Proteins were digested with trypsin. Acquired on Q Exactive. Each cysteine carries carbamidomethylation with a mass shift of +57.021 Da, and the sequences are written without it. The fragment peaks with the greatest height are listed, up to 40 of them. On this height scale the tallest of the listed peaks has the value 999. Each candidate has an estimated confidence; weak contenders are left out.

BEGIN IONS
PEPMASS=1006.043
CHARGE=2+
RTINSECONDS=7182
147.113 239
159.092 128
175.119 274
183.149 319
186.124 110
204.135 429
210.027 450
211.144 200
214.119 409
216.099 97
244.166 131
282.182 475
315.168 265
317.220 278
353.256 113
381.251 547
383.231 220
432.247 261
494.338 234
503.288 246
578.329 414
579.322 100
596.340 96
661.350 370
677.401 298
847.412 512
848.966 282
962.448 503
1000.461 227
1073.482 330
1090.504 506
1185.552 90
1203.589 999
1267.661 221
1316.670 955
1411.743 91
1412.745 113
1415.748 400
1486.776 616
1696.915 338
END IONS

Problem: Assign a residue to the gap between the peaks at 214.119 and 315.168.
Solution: Here the gap is 101.049, a match for threonine (T) with its residue mass of 101.048.

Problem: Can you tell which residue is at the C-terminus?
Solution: Lysine, K.

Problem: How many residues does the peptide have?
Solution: It contains 20 residues.

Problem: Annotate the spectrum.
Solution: 147.11: y1 | 204.14: y2 | 317.22: y3 | 432.25: y4 | 503.29: y5 | 661.35: y7 | 847.41: y9 | 962.45: y10 | 1090.50: y11 | 1203.59: y12 | 1316.67: y13 | 1415.75: y14 | 1486.78: y15 | 1696.92: y17 | 848.97: y17++ | 214.12: b2 | 315.17: b3 | 596.34: b6 | 1073.48: y11-NH3 | 578.33: b6-H2O | 579.32: b6-NH3 | 677.40: b7-H2O | 186.12: a2 | 183.15: int PI-CO | 211.14: int PI | 216.10: int NT | 282.18: int PIA | 381.25: int PIAV | 383.23: int TPIA | 494.34: int PIAVL

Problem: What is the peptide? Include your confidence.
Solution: {"VNTPIAVLLQDGESAADIGK": "almost certain, 99%"}